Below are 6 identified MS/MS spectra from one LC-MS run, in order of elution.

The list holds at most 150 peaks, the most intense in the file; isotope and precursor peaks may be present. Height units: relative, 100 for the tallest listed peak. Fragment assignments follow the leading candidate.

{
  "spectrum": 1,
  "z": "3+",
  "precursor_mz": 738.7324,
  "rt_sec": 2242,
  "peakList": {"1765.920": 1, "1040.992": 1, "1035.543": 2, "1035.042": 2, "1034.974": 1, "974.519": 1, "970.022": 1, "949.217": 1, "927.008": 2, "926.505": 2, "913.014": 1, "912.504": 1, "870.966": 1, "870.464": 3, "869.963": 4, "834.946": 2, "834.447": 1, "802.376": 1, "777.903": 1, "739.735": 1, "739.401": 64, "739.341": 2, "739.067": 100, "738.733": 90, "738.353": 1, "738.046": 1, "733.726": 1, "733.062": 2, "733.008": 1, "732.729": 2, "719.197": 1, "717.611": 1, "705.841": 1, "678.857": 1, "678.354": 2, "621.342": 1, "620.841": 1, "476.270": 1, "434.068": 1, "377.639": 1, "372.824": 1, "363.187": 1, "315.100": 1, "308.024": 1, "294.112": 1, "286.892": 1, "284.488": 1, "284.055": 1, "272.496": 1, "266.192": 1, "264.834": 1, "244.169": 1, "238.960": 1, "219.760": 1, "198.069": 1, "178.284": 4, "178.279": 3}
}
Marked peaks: y3 +SEK at 363.187, y4 +I at 476.270, y10 at 974.519, b12^2 at 620.841, b13^2 +D at 678.354, b16^2 +AAG at 777.903, b17^2 +L at 834.447, b18^2 +A at 869.963, b19^2 +I at 926.505, b20^2 +S at 970.022, precursor-18^3 at 732.729, precursor-17^3 at 733.062, precursor^3 at 738.733, b12^2+i at 621.342, b13^2+i at 678.857, precursor^3+i at 739.067, precursor^3+2i at 739.401, precursor^3+3i at 739.735, b18^2+i at 870.464, b18^2+2i at 870.966, b19^2+i at 927.008
Top candidate: LSSGLRINRAGDDAAGLAISEK [90%]

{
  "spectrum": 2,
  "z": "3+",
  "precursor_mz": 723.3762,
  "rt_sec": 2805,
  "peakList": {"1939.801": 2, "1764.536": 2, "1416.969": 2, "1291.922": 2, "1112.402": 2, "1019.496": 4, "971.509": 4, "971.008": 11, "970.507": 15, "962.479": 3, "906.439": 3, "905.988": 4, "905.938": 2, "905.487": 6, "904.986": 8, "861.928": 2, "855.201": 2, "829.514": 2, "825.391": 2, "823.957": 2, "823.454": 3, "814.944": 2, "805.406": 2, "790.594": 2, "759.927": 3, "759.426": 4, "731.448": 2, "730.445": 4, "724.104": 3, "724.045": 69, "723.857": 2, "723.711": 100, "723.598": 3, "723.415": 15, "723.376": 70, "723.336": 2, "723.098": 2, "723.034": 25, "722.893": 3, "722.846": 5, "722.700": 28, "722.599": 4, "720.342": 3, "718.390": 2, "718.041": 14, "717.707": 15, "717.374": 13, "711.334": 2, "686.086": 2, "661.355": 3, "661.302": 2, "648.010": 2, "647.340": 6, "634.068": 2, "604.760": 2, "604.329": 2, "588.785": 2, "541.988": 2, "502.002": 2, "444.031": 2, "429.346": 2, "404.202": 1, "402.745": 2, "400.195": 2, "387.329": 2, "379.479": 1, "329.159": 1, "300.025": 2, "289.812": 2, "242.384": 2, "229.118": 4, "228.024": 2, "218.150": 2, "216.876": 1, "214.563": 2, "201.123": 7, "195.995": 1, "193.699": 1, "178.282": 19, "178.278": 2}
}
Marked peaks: y2 +AK at 218.150, y8 at 730.445, y9 +V at 829.514, y15^2 at 759.426, y16^2 +Q at 823.454, y17^2 +Y at 904.986, y18^2 +M at 970.507, y18^3 at 647.340, b2 +EV at 229.118, y16-17^2 at 814.944, b10-18^2 at 604.760, b11-18^2 at 661.302, b12-17^2 at 711.334, b15-18^2 at 825.391, a2 at 201.123, precursor-18^3 at 717.374, precursor^3 at 723.376, precursor-18^3+i at 717.707, precursor-18^3+2i at 718.041, precursor^3+i at 723.711, precursor^3+2i at 724.045, y8+i at 731.448, y15^2+i at 759.927, y16^2+i at 823.957, y17^2+i at 905.487, y17^2+2i at 905.988, y18^2+i at 971.008, y18^2+2i at 971.509
Top candidate: EVMYQTAHHELVASALAVAK [90%]

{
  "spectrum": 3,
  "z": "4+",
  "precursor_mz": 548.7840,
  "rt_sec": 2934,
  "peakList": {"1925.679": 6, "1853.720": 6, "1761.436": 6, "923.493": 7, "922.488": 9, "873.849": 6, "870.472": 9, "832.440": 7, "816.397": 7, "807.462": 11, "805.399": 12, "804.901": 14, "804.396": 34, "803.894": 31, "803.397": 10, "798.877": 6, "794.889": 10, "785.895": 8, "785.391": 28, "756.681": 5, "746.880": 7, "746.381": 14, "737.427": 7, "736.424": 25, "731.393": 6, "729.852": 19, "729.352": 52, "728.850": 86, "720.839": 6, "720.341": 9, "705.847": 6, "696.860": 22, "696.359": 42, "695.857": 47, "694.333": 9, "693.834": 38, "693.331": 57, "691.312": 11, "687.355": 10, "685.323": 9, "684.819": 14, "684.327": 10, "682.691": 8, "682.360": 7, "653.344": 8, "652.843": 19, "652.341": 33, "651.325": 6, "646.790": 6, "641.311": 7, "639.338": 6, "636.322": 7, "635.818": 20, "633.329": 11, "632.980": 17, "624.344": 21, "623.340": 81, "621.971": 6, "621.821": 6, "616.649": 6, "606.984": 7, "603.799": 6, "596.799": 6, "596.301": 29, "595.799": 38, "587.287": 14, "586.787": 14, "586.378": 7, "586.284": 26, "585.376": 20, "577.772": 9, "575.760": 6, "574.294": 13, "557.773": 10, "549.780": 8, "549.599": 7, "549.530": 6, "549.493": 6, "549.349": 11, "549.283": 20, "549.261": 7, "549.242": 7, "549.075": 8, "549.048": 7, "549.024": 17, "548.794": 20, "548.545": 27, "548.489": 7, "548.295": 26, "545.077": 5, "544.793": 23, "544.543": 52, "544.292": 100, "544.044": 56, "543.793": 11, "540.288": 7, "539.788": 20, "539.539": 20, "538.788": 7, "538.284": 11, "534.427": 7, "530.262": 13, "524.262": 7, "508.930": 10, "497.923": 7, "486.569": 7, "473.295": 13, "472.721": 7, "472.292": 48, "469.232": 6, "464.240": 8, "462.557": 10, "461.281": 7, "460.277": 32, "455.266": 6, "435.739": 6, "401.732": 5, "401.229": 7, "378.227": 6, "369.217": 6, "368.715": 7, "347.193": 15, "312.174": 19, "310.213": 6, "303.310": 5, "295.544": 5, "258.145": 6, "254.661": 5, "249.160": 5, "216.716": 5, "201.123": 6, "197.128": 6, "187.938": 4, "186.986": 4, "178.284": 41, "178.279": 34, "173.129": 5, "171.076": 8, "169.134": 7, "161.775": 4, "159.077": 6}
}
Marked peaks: y3 +AEK at 347.193, y4 +L at 460.277, y5 +Y at 623.340, y5^2 at 312.174, y6 +L at 736.424, y6^2 at 368.715, y7 +A at 807.462, y8 +D at 922.488, y10^2 +GV at 539.788, b8^2 at 472.721, b10^2 +IG at 557.773, b11^2 +G at 586.284, b12^2 +V at 635.818, b13^2 +D at 693.331, b13^3 at 462.557, b14^2 +A at 728.850, b15^2 +L at 785.391, y2-18 at 258.145, b11-17^2 at 577.772, b13-18^2 at 684.327, b13-17^2 at 684.819, b14-17^2 at 720.341, y6^2+i at 369.217, y4+i at 461.281, y10^2+i at 540.288, b11^2+i at 586.787, b11^2+2i at 587.287, y5+i at 624.344, b12^2+i at 636.322, b13-17^2+i at 685.323, b13^2+i at 693.834, b13^2+2i at 694.333, b14-17^2+i at 720.839, b14^2+i at 729.352, b14^2+2i at 729.852, y6+i at 737.427, b15^2+i at 785.895, y8+i at 923.493
Top candidate: QNQHGHLEIGGVDALYLAEK [90%]

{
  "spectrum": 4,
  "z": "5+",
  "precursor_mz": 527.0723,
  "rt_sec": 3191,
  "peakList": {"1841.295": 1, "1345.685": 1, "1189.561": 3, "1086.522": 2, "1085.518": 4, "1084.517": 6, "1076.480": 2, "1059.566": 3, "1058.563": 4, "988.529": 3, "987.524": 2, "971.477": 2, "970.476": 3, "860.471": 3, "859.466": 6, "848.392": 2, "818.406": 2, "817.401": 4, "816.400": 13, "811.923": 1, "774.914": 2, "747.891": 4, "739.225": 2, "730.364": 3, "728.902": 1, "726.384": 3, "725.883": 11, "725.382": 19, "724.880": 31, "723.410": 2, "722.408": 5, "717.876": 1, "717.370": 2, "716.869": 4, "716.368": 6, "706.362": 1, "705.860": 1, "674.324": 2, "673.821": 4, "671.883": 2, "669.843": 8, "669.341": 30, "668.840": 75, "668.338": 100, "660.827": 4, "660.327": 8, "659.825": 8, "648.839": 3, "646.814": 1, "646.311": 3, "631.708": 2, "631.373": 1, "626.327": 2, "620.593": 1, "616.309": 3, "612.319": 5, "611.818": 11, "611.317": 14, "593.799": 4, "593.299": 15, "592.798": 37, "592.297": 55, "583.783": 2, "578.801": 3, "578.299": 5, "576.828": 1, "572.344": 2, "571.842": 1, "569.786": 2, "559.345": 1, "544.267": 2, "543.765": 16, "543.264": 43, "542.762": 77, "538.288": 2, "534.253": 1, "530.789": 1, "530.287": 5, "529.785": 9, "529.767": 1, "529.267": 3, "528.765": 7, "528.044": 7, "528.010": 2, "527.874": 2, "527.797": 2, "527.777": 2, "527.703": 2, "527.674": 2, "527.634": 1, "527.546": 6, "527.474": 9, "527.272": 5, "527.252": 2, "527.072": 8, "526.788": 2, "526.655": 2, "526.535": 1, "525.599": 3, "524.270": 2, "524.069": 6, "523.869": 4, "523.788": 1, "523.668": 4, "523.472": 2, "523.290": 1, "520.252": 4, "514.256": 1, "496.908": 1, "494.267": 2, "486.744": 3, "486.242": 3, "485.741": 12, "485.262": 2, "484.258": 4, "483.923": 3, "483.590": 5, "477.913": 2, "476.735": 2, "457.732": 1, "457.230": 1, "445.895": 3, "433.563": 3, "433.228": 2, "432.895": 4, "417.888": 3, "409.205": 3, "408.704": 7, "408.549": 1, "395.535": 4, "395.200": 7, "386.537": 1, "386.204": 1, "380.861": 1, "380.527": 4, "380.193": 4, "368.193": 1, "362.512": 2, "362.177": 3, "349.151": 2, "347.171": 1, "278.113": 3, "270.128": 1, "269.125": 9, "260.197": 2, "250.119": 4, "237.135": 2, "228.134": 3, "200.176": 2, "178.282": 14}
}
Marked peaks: y2 +IK at 260.197, y5 +GEL at 559.345, y6 +Y at 722.408, y7 +H at 859.466, y8 +Q at 987.524, y8^2 at 494.267, y9 +A at 1058.563, y9^2 at 529.785, y10^2 +Y at 611.317, y11^2 +N at 668.338, y11^3 at 445.895, y12^2 +L at 724.880, y12^3 at 483.590, b2 +VH at 237.135, b7 at 816.400, b7^2 at 408.704, b8^2 +P at 457.230, b9 +G at 970.476, b9^2 at 485.741, b10 +N at 1084.517, b10^2 at 542.762, b10^3 at 362.177, b11^2 +V at 592.297, b11^3 at 395.200, b12^2 +L at 648.839, b12^3 at 432.895, b13^2 +N at 705.860, y11-17^2 at 659.825, y12-17^2 at 716.368, b9-18^2 at 476.735, b10-17^2 at 534.253, b11-17^2 at 583.783, precursor-18^5 at 523.472, precursor-17^5 at 523.668, precursor^5 at 527.072, LN internal at 228.134, NY-28 internal at 250.119, PGN internal at 269.125, NY internal at 278.113, NYA internal at 349.151, PGNV internal at 368.193, PGN internal+i at 270.128, b10^3+i at 362.512, b11^3+i at 395.535, b7^2+i at 409.205, b12^3+i at 433.228, b12^3+2i at 433.563, b8^2+i at 457.732, y12^3+i at 483.923, y12^3+2i at 484.258, b9^2+i at 486.242, b9^2+2i at 486.744, precursor-17^5+i at 523.869, precursor-17^5+2i at 524.069, precursor-17^5+3i at 524.270, precursor^5+i at 527.272, precursor^5+2i at 527.474, precursor^5+3i at 527.674, y9^2+i at 530.287, y9^2+2i at 530.789, b10^2+i at 543.264, b10^2+2i at 543.765, b10^2+3i at 544.267, b11^2+i at 592.798, b11^2+2i at 593.299, b11^2+3i at 593.799, y10^2+i at 611.818, y10^2+2i at 612.319, y11-17^2+i at 660.327, y11-17^2+2i at 660.827, y11^2+i at 668.840, y11^2+2i at 669.341, y11^2+3i at 669.843, b13^2+i at 706.362, y12-17^2+i at 716.869, y12-17^2+2i at 717.370, y12-17^2+3i at 717.876, y6+i at 723.410, y12^2+i at 725.382, y12^2+2i at 725.883, y12^2+3i at 726.384, b7+i at 817.401, b7+2i at 818.406, y7+i at 860.471, b9+i at 971.477, y9+i at 1059.566, b10+i at 1085.518, b10+2i at 1086.522
Top candidate: VHIHAEEPGNVLNYAQHYGELIK [99%]

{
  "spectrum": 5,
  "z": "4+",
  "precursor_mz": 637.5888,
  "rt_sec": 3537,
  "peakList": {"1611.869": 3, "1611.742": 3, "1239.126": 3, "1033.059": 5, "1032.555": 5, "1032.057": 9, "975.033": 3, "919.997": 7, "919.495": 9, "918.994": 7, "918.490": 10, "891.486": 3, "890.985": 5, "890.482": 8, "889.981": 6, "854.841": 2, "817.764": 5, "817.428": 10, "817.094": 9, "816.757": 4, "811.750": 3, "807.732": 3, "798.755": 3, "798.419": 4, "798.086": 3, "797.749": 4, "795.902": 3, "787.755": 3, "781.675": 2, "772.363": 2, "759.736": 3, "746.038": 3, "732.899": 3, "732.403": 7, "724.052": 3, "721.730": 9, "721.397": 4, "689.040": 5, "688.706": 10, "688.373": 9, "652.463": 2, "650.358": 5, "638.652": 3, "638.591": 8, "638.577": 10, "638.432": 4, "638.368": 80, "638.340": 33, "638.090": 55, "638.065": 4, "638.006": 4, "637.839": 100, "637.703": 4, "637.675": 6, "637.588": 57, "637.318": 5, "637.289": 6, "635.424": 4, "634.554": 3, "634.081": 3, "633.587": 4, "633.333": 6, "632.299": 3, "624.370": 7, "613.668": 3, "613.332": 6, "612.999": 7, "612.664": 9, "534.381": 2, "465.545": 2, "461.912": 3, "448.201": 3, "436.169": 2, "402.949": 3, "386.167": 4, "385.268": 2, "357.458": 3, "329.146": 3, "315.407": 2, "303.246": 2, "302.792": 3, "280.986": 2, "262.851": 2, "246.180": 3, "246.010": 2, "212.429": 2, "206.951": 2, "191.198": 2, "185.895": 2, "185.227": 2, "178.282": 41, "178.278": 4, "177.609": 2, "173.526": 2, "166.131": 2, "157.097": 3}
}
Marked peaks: y2 +VK at 246.180, y13^2 at 732.403, y16^2 +PFA at 889.981, y17^2 +G at 918.490, y17^3 at 612.664, y18^2 +I at 975.033, y18^3 at 650.358, y19^2 +N at 1032.057, y19^3 at 688.373, y20^3 +V at 721.397, y21^3 +D at 759.736, y22^3 +N at 797.749, y23^3 +G at 816.757, b2 +VG at 157.097, b4 +ND at 386.167, precursor-17^4 at 633.333, precursor^4 at 637.588, NDV internal at 329.146, y17^3+i at 612.999, y17^3+2i at 613.332, y17^3+3i at 613.668, precursor-17^4+i at 633.587, precursor^4+i at 637.839, precursor^4+2i at 638.090, precursor^4+3i at 638.340, y19^3+i at 688.706, y19^3+2i at 689.040, y20^3+i at 721.730, y13^2+i at 732.899, y22^3+i at 798.086, y22^3+2i at 798.419, y22^3+3i at 798.755, y23^3+i at 817.094, y23^3+2i at 817.428, y23^3+3i at 817.764, y16^2+i at 890.482, y16^2+2i at 890.985, y16^2+3i at 891.486, y17^2+i at 918.994, y17^2+2i at 919.495, y17^2+3i at 919.997, y19^2+i at 1032.555, y19^2+2i at 1033.059
Top candidate: VGNDVNIGPFAHIRPDSVIGNEVK [90%]

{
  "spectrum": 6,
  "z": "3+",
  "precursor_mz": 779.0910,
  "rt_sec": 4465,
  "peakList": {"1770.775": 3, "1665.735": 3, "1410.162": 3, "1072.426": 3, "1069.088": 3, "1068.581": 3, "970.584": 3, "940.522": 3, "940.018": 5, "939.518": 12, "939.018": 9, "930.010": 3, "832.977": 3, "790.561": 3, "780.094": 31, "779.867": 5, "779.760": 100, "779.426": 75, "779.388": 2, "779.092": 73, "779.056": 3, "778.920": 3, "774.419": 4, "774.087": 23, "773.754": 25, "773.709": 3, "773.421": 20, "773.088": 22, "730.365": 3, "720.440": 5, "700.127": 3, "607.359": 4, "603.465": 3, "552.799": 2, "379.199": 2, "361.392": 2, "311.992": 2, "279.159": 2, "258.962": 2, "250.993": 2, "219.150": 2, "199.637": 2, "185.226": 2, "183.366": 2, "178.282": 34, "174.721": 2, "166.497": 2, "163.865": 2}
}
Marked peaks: y5 at 607.359, y6 +L at 720.440, y8 +HL at 970.584, y14^2 at 832.977, y16^2 +PD at 939.018, y18^2 +MK at 1068.581, y16-18^2 at 930.010, precursor-18^3 at 773.088, precursor^3 at 779.092, precursor-18^3+i at 773.421, precursor-18^3+2i at 773.754, precursor-18^3+3i at 774.087, precursor^3+i at 779.426, precursor^3+2i at 779.760, precursor^3+3i at 780.094, y16^2+i at 939.518, y16^2+2i at 940.018, y16^2+3i at 940.522, y18^2+i at 1069.088
Top candidate: QAMKPDTIHTLEHLLAFTIR [90%]

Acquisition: Origin (species): Bacillus subtilis subsp. subtilis str. 168. Cells crosslinked in suspension with DSSO, lysed; soluble proteome fractionated by protein SEC into pools; tryptic digestion; crosslinked peptides enriched by SCX and separated by peptide SEC; Orbitrap Fusion Lumos or Q Exactive HF LC-MS/MS. The sample: strain: 168; material: cells, soluble proteome; treatment: in-cell crosslinking with DSSO; extract: crosslinked peptides enriched by cation exchange and size exclusion chromatography. Proteolysis: trypsin. Data were collected on Orbitrap Fusion Lumos.